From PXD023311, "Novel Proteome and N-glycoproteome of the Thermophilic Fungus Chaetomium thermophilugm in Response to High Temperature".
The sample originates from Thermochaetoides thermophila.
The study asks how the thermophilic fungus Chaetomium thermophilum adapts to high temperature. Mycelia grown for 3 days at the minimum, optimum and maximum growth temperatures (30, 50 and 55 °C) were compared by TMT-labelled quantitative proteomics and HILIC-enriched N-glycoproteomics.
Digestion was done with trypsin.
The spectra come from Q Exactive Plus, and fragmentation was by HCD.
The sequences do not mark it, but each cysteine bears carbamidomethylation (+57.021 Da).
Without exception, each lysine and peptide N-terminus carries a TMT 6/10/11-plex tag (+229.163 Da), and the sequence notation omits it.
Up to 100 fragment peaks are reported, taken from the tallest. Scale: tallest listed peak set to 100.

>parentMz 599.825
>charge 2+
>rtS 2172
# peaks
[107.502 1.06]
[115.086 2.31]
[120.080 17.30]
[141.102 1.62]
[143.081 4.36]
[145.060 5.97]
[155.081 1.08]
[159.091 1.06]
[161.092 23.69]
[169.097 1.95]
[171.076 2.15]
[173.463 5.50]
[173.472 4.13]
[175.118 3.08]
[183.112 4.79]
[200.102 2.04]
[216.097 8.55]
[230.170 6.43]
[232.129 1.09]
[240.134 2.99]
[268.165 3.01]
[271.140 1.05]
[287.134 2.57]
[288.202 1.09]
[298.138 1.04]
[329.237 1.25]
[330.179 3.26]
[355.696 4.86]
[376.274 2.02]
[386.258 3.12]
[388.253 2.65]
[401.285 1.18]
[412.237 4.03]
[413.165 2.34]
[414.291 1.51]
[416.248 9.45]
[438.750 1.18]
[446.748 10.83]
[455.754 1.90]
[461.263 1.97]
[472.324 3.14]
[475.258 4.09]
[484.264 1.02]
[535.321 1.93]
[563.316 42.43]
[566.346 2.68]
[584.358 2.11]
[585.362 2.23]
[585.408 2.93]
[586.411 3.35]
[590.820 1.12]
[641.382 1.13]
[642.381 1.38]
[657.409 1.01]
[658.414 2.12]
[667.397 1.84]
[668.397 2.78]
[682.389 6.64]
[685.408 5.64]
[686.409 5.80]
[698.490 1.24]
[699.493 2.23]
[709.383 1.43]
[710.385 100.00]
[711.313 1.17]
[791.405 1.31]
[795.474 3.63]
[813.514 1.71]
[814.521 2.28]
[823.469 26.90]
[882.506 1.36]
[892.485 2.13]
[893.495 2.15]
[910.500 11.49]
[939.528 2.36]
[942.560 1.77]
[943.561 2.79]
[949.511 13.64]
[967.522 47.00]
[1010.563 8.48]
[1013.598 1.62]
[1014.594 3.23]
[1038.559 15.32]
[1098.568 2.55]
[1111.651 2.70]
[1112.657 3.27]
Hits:
#1 WFFISGAAA (99%)
Molecular formula: C57[13C]4H84N11[15N]O13; Calculated monoisotopic mass: 1197.6385 Da; Bond coverage: 7 of 8; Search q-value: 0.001; Protein: Inorganic pyrophosphatase (CTHT_0054290, G0SBP3); Protein positions: 378-386; Organism: Chaetomium thermophilum; Residues the ladder does not order: none
Marked peaks: Imm-F (120.080) | y2-H2O (143.081) | int. SG (145.060) | Imm-W (159.091) | y2 (161.092) | int. GAA (200.102) | int. SGA (216.097) | whole tag (230.170) | y3 (232.129) | y4-H2O (271.140) | int. SGAA (287.134) | a1 (388.253) | b1 (416.248) | a2 (535.321) | b2 (563.316) | p-H2O++ (590.820) | a3 (682.389) | b3 (710.385) | a4 (795.474) | b4 (823.469) | a5 (882.506) | b5-H2O (892.485) | b5-H2O iso1 (893.495) | b5 (910.500) | a6 (939.528) | b6-H2O (949.511) | b6 (967.522) | a7 (1010.563) | b7 (1038.559)
Probable co-eluting peptide: VGPTTPAEDLLALLR (3+), giving y1 (175.118) | y2 (288.202) | b2 (386.258) | y3 (401.285) | y4 (472.324) | b4 (584.358) | y5 (585.408) | b5 (685.408) | y6 (698.490) | y7 (813.514) | y8 (942.560) | y9 (1013.598)